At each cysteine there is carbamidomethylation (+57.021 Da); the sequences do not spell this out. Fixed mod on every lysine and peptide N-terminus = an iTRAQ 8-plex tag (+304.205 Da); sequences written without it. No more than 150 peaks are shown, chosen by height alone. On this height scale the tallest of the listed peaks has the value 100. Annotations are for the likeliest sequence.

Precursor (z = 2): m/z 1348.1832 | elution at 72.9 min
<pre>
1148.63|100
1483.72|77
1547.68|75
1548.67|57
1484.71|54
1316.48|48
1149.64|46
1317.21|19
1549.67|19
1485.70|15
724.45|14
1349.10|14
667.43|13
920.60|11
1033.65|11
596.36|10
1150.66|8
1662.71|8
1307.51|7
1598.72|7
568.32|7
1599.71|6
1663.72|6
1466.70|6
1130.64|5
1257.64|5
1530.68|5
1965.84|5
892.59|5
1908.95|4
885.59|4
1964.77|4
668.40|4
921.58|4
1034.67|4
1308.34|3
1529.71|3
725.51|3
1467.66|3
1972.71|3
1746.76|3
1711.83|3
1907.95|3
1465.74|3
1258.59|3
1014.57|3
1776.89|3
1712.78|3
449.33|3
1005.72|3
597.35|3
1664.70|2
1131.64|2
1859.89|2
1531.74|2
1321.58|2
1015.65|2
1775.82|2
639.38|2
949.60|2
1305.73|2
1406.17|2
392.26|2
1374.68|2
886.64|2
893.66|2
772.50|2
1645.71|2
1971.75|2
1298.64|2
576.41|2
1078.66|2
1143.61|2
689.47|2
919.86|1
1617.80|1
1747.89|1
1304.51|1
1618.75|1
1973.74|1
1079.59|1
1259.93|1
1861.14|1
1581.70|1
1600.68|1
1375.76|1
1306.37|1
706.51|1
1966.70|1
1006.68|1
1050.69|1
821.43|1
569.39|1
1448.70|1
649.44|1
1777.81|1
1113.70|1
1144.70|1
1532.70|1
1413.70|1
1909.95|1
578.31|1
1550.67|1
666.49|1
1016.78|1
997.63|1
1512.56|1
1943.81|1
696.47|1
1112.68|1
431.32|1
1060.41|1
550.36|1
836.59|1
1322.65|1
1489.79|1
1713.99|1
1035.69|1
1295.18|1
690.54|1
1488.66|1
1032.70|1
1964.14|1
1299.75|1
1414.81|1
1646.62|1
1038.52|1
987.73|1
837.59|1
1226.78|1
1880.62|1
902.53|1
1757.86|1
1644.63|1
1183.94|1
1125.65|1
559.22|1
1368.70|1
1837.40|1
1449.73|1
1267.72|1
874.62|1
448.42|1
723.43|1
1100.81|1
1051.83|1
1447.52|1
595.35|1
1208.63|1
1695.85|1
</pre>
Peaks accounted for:
1321.58	y(11)
1547.68	y(13) +PE
1662.71	y(14) +D
1775.82	y(15) +I
449.33	b(2) +SG
596.36	b(3) +F
667.43	b(4) +A
724.45	b(5) +G
920.60	b(7) +PV
1033.65	b(8) +I
1148.63	b(9) +D
1746.76	b(14)
1859.89	b(15) +L
1529.71	y(13)-H2O
1530.68	y(13)-NH3
1130.64	b(9)-H2O
568.32	a(3)
892.59	a(7)
1005.72	a(8)
597.35	b(3) 13C
668.40	b(4) 13C
725.51	b(5) 13C
921.58	b(7) 13C
1034.67	b(8) 13C
1149.64	b(9) 13C
1322.65	y(11) 13C
1531.74	y(13)-NH3 13C
1548.67	y(13) 13C
1663.72	y(14) 13C
1747.89	b(14) 13C
1776.89	y(15) 13C
Proposed peptide: SGFAGPVIDPENEELM(+15.99)LNISSR
Match confidence: 99%
Monoisotopic mass: 2694.3478 Da; Error: +1.5 ppm; Share of listed intensity explained: 49%; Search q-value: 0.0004; Protein: A-kinase anchoring protein 9 (Akap9, A0A0G2K548); Position in protein: 1780-1801; Measured neutral mass: 2694.352 Da

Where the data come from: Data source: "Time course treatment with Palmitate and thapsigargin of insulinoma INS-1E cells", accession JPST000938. This sample is of Rattus rattus origin. Conditions of this sample: material: INS-1E insulinoma cells; strain: INS-1E. Proteolytic enzyme: trypsin. The instrument in this experiment was LTQ Orbitrap Velos; ions were fragmented by CID. Fragments were measured at unit resolution, so match them within 0.5 m/z.